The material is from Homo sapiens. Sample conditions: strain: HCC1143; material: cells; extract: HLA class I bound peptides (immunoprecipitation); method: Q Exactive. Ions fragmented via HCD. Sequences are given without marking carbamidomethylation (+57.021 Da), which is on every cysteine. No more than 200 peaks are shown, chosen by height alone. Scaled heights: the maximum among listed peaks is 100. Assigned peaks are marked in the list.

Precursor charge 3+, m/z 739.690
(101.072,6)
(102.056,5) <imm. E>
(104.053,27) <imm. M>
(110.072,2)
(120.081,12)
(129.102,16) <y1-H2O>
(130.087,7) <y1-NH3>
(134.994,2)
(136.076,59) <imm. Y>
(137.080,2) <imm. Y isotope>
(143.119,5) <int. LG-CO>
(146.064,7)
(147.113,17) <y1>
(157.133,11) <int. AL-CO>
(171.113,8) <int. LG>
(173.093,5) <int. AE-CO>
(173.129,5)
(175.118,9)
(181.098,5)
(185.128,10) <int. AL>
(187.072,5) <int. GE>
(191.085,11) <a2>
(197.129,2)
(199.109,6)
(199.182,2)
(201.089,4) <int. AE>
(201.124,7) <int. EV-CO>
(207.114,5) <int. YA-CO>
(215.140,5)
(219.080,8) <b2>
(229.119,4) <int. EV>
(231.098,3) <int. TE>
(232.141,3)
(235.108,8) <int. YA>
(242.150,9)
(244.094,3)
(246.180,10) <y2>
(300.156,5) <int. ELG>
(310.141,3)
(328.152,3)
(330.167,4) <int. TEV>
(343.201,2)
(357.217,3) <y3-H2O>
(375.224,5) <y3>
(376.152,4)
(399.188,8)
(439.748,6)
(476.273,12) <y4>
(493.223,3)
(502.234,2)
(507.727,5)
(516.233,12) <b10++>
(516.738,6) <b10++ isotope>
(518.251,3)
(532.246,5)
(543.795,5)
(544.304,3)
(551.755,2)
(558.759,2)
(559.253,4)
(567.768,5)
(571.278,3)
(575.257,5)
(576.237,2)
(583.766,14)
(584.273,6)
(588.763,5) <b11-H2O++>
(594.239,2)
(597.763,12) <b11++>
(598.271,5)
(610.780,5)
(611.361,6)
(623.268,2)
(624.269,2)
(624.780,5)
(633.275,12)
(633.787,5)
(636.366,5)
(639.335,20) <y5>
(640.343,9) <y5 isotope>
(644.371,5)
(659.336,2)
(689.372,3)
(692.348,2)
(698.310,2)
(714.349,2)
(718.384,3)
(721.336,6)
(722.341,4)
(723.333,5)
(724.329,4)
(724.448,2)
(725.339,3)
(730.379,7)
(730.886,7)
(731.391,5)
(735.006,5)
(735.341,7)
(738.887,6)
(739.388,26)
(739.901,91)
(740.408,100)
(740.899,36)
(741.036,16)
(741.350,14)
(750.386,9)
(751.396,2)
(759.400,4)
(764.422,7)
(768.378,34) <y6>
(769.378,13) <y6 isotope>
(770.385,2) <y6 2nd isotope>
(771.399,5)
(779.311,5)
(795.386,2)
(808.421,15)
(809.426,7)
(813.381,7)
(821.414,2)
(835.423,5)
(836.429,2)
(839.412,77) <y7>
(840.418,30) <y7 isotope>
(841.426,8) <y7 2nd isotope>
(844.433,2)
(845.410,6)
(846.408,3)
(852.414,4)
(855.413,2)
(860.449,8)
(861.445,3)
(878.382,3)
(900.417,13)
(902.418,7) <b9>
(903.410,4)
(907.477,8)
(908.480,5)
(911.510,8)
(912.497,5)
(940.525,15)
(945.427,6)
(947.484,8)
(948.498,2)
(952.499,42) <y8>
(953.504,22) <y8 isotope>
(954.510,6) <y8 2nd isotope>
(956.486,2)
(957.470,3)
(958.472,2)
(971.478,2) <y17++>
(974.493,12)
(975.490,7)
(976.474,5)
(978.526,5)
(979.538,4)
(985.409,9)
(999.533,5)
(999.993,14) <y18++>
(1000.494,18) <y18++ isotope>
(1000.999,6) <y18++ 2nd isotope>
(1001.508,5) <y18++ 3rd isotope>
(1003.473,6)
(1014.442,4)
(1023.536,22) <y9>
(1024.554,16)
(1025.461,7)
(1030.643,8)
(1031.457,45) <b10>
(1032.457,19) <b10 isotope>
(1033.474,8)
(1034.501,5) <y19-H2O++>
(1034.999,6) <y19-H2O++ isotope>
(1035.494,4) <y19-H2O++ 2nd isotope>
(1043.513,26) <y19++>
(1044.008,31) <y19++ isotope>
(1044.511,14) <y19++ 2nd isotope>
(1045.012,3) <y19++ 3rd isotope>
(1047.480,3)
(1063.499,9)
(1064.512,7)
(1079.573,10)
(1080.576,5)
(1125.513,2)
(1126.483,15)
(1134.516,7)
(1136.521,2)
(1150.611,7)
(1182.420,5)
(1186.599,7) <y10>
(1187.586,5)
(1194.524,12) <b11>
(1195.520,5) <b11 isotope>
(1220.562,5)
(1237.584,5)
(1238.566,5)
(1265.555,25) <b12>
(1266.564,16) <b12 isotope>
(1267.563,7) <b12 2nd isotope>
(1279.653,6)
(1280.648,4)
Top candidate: MSGNGRELGEYALAEYTEVK, confident
Modified residues: none | Elemental formula: C95H149N25O34S | Intensity explained: 47% | Cleavages seen: 14 of 19 | From protein: Retinaldehyde dehydrogenase 3 (ALDH1A3, P47895) | Protein positions: 482-501 | Residues the ladder does not order: N4-G9